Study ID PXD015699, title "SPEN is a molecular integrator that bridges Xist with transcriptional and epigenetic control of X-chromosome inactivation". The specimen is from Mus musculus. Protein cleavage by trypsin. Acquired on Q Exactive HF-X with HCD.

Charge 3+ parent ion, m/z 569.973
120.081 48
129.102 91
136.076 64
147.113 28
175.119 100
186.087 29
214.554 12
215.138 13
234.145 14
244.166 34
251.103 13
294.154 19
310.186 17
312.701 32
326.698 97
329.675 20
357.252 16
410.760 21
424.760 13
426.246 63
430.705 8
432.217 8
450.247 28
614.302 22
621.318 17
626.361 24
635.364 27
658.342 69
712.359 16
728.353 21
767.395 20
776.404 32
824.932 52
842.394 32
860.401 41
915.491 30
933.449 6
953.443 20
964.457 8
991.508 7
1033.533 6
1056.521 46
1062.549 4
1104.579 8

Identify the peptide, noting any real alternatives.
RPRLEPVSDAHFQR (99%)

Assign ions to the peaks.
imm F 120.081
y1 175.119
y4++ 294.154
b5++ 326.698
y5++ 329.675
b7++ 424.760
y7++ 430.705
y3 450.247
b11-NH3++ 621.318
b5-NH3 635.364
y5 658.342
b13++ 767.395
y13++ 776.404
y7-H2O 842.394
y7 860.401
y9 1056.521
b10-NH3 1104.579

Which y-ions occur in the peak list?
y1, y3, y4, y5, y7, y9 and y13.

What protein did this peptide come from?
Nuclear receptor corepressor 1 (Ncor1, Q5RIM6), residues 109 to 122.